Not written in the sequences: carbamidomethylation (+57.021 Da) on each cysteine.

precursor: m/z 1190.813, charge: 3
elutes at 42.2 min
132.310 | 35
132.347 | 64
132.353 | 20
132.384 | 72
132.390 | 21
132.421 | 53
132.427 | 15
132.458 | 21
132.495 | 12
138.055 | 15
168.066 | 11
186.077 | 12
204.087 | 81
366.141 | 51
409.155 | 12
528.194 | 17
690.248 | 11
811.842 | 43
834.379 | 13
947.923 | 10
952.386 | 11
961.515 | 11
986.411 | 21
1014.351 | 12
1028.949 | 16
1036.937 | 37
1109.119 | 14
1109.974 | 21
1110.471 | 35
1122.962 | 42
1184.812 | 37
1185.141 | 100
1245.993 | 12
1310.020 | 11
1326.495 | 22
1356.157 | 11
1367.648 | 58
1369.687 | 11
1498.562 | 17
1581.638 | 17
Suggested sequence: NMYSGGENVQMN[+0.9840]GDTPHDGGHGGGGHGDCEELQR
ID confidence: 60%
Lower-ranked matches: none found
Fragment annotation: {"b3": 409.155, "y16^2+": 811.842, "y6": 834.379, "b9": 952.386, "y19^2+": 986.411, "y20^2+": 1036.937, "y32^3+": 1109.119, "y22^2+": 1122.962, "p-H2O^3+": 1184.812, "p-NH3^3+": 1185.141, "y24^2+": 1245.993, "y25^2+": 1310.020, "b14": 1498.562, "y31^2+": 1581.638}

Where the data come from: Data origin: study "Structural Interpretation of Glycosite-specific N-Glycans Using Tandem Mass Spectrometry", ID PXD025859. Sample conditions: organism: Mus musculus; material: brain; treatment: untreated; extract: MAX glycopeptide enrichment. The protein sample was treated with trypsin for digestion. Fragmentation: HCD; instrument: Orbitrap Fusion Lumos.